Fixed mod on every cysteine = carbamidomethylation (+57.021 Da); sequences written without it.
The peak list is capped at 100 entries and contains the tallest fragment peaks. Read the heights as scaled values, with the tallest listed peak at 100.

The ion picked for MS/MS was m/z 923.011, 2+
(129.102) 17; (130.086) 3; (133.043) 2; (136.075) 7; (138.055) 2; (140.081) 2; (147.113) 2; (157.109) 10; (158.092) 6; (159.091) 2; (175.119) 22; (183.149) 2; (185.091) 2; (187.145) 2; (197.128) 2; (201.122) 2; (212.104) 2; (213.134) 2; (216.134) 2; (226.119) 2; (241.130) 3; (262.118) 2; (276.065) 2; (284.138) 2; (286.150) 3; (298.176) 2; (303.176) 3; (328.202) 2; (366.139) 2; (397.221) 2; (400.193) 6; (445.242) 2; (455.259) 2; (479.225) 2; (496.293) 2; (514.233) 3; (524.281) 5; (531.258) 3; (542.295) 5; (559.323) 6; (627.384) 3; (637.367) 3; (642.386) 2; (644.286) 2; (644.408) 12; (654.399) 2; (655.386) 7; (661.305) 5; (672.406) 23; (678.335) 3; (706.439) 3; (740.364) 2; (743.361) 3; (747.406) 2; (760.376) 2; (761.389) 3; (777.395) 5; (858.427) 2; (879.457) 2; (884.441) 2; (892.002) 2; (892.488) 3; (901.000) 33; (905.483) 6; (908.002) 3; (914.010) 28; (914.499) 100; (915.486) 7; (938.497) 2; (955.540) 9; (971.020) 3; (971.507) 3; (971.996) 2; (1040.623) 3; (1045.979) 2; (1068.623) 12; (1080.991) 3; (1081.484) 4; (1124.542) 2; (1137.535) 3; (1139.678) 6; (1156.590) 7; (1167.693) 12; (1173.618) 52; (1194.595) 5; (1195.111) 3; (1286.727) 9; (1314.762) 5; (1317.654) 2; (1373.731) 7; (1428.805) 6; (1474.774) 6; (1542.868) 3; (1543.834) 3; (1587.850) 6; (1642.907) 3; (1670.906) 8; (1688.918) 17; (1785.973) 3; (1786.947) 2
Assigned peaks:
m/z 157.109: y1-H2O
m/z 158.092: y1-NH3
m/z 159.091: W immonium
m/z 175.119: y1
m/z 201.122: int(SI)
m/z 241.130: b2-NH3
m/z 262.118: int(FN)
m/z 284.138: int(PW)
m/z 286.150: y2-NH3
m/z 298.176: int(SIP)
m/z 303.176: y2
m/z 397.221: int(IPW)
m/z 400.193: y3-NH3
m/z 455.259: b4-NH3
m/z 496.293: int(PWIV)
m/z 514.233: y4-NH3
m/z 542.295: b5-NH3
m/z 559.323: b5
m/z 644.408: a6
m/z 654.399: b6-H2O
m/z 661.305: y5-NH3
m/z 672.406: b6
m/z 678.335: y5
m/z 760.376: y6-NH3
m/z 777.395: y6
m/z 914.010: parent-H2O(2+)
m/z 914.499: parent-NH3(2+)
m/z 955.540: b8
m/z 1040.623: a9
m/z 1068.623: b9
m/z 1156.590: y9-NH3
m/z 1167.693: b10
m/z 1173.618: y9
m/z 1314.762: b11
m/z 1373.731: y11
m/z 1428.805: b12
m/z 1474.774: y12
m/z 1642.907: a14
m/z 1670.906: b14
m/z 1688.918: y14
Peptide call: RTITSIPWIVFNNQR
P(correct): 99%
Competing matches: -
Modifications: none; Elemental formula: C84H133N25O22; Theoretical neutral mass: 1844.0057 Da; Share of listed intensity explained: 65%; Backbone bonds with an ion: 12 of 14; Order not shown by the fragments: T2-I3, P7-W8

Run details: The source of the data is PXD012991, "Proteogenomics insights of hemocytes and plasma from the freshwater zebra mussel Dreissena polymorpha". The sample material stems from Dreissena polymorpha. enzyme=trypsin. Instrument of acquisition: Q Exactive.